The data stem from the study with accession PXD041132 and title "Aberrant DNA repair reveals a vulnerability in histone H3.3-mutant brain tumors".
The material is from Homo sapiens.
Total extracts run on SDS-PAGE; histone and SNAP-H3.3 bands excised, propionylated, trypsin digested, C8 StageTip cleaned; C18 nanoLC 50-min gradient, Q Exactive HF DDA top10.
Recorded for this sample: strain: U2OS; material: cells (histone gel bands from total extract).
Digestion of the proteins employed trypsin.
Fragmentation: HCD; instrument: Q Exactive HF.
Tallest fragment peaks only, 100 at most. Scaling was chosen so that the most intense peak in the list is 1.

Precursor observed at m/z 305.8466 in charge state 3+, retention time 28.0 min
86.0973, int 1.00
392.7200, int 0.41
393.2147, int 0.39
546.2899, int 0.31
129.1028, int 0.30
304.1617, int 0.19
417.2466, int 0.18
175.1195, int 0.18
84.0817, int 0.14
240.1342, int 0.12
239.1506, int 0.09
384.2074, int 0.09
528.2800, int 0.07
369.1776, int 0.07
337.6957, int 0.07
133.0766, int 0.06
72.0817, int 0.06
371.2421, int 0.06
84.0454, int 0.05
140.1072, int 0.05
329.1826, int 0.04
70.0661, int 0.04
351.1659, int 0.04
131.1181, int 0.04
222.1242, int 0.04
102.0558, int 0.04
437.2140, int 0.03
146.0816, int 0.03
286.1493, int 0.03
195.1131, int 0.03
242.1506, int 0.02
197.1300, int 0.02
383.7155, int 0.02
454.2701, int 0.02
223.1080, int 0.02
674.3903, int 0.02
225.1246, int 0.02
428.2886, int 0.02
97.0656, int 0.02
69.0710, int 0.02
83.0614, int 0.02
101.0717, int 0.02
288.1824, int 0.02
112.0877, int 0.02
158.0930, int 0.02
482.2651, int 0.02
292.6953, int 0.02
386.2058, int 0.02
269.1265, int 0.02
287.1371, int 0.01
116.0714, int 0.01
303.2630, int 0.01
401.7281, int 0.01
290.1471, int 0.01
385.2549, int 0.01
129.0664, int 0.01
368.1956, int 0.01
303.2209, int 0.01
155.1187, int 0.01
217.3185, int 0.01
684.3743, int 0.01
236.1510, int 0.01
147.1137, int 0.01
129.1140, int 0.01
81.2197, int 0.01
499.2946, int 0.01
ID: LQKEIER (almost certain)
Formula: C39H70N12O13; Mass error: -0.6 ppm; Residues whose order the peaks leave open: none
Peak identities: imm L/I = 86.0973, y6-H2O²⁺ = 392.7200, y6-NH3²⁺ = 393.2147, y4 = 546.2899, y2 = 304.1617, y3 = 417.2466, y1 = 175.1195, imm K-NH3 = 84.0817, y4-H2O = 528.2800, y5²⁺ = 337.6957, imm E-H2O = 84.0454, y5-NH3²⁺ = 329.1826, imm E = 102.0558, y2-H2O = 286.1493, b2 = 242.1506, y5 = 674.3903, b2-NH3 = 225.1246, imm Q = 101.0717, imm R-NH3 = 112.0877, y1-NH3 = 158.0930, b4-NH3 = 482.2651, int. QKE = 386.2058, y2-NH3 = 287.1371, y6²⁺ = 401.7281, int. QKE-H2O = 368.1956, imm R = 129.1140, b4 = 499.2946